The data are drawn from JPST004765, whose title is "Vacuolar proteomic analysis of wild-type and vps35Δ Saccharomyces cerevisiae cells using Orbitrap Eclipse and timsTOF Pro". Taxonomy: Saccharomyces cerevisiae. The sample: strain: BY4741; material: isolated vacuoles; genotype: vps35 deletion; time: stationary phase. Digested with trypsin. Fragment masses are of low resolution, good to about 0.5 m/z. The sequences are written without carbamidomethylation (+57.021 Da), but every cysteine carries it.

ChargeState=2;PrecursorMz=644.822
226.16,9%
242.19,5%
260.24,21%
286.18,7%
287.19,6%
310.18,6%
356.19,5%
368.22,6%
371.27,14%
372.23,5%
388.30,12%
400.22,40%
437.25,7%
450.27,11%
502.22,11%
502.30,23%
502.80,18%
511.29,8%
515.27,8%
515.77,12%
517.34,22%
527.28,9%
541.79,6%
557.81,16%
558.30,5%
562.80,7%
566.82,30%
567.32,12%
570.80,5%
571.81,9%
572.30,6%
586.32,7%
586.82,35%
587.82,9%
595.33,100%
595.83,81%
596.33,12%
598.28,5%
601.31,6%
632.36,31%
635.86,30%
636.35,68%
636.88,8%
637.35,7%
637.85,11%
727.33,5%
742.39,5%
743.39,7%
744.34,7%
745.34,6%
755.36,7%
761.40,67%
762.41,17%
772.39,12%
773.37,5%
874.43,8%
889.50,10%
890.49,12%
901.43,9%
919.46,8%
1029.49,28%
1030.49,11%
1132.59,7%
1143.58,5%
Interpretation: VGENKEDEQLK
Estimated probability: 99%
Competing matches: none
Mods: none | Chemical formula: C53H89N15O22 | Calculated monoisotopic mass: 1287.6307 Da | Intensity explained: 56% | Precursor neutral mass: 1287.629 Da | Residues the ladder does not order: none
Identified fragments:
260.24 y2
388.30 y3
517.34 y4
632.36 y5
761.40 y6
889.50 y7
502.30 y8^2
1132.59 y9
566.82 y9^2
595.33 y10^2
286.18 b3
400.22 b4
772.39 b7
901.43 b8
1029.49 b9
515.27 b9^2
571.81 b10^2
242.19 y2-18
371.27 y3-17
743.39 y6-18
557.81 y9-18^2
586.32 y10-18^2
511.29 b5-17
755.36 b7-17
635.86 precursor-18^2
762.41 y6 13C
773.37 b7 13C
1030.49 b9 13C